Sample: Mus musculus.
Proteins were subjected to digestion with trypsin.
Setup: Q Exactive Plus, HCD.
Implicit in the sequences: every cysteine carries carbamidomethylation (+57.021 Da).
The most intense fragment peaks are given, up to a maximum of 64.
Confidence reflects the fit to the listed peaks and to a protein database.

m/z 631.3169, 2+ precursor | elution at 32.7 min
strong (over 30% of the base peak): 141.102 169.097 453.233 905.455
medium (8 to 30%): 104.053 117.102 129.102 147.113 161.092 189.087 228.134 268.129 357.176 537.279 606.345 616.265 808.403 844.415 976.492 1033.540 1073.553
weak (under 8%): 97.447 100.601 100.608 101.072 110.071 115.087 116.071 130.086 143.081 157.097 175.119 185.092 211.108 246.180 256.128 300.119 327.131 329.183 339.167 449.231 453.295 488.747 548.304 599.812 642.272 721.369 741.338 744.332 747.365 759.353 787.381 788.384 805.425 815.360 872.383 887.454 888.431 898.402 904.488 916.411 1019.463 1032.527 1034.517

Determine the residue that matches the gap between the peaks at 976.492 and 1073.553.
Measured gap 97.061 versus residue mass 97.053: a match to proline (P).

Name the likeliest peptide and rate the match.
1. TSPAPSDSATTVK	secure

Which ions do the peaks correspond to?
{"y1+": 147.113, "y2+": 246.180, "y6+": 606.345, "y7+": 721.369, "y8+": 808.403, "y9+": 905.455, "y9++": 453.233, "y10+": 976.492, "y10++": 488.747, "y11+": 1073.553, "y11++": 537.279, "b2+": 189.087, "b4+": 357.176, "y1-H2O+": 129.102, "y1-NH3+": 130.086, "y9-H2O+": 887.454, "y9-NH3+": 888.431, "b3-H2O+": 268.129, "b4-H2O+": 339.167, "a2+": 161.092, "a4+": 329.183, "int. PA-CO": 141.102, "int. SP-CO": 157.097, "int. PA": 169.097, "int. SP": 185.092, "int. SPA": 256.128, "int. PSD": 300.119}

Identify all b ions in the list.
b2 and b4.

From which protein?
Cytospin-B (Specc1, Q5SXY1), residues 809 to 821.

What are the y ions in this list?
y1, y2, y6, y7, y8, y9, y10 and y11.